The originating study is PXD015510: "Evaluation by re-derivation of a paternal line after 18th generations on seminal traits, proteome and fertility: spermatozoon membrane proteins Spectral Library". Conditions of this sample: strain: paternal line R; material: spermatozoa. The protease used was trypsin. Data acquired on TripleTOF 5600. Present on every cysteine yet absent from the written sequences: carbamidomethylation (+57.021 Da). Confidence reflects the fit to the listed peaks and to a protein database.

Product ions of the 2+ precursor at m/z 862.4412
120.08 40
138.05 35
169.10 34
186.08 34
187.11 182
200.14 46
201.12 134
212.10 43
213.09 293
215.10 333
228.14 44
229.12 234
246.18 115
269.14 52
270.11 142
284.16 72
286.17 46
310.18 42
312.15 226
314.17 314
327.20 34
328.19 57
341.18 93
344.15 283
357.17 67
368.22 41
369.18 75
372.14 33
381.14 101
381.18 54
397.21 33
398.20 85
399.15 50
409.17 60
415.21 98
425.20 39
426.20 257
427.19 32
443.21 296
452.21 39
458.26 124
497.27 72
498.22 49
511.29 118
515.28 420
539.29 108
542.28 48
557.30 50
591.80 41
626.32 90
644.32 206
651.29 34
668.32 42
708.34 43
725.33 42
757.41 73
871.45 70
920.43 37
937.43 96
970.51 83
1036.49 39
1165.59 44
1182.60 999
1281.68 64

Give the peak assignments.
a2	187.11
internal VE-CO	201.12
internal PD	213.09
b2	215.10
internal VE	229.12
y2	246.18
internal GPD	270.11
a3	286.17
internal VEV-H2O	310.18
internal VPD	312.15
b3	314.17
internal VNI	327.20
internal VEV	328.19
internal DVE	344.15
internal NIE	357.17
internal GPDV	369.18
internal IEGP	397.21
internal EGPD	399.15
a4	415.21
b4-H2O	425.20
internal PDVN	426.20
b4	443.21
y4	458.26
y5-H2O	497.27
y5	515.28
b5	542.28
y11++	591.80
y6-H2O	626.32
y6	644.32
internal PDVNIE	668.32
y7	757.41
y8	871.45
y9	970.51
y11-NH3	1165.59
y11	1182.60
y12	1281.68

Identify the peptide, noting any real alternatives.
VDVEVPDVNIEGPDVK
Assignment confidence: high, 99%

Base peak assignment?
m/z 1182.60 is y11: the last 11 residues (PDVNIEGPDVK), charge 1+.

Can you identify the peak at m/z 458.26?
The peak at m/z 458.26 is y4: the last 4 residues (PDVK), charge 1+.